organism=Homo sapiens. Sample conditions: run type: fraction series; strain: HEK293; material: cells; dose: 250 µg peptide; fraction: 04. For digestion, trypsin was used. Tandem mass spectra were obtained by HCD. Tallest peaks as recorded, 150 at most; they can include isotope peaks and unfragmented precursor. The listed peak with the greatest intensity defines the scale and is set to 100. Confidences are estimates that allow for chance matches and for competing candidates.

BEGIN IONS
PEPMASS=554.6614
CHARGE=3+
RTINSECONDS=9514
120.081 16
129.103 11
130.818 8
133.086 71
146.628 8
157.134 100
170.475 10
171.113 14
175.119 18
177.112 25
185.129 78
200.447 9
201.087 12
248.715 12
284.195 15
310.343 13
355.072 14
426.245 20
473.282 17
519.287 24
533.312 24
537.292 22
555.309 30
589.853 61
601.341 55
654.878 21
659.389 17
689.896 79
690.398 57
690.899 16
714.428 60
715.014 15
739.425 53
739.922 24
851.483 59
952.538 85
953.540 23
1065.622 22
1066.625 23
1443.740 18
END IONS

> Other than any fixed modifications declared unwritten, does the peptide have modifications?
No modification to report.

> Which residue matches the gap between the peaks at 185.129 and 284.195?
The two peaks differ by 99.066; this matches valine (V), residue mass 99.068.

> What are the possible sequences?
ALVAEIITHLQGLQR [99%]

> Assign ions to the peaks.
175.119 [y1], 473.282 [y4], 601.341 [y5], 714.428 [y6], 851.483 [y7], 426.245 [y7++], 952.538 [y8], 1065.622 [y9], 533.312 [y9++], 589.853 [y10++], 689.896 [y12++], 739.425 [y13++], 185.129 [b2], 284.195 [b3], 157.134 [a2], 171.113 [int. VA], 201.087 [int. AE], 690.398 [y12++ iso1], 690.899 [y12++ iso2], 739.922 [y13++ iso1], 953.540 [y8 iso1], 1066.625 [y9 iso1]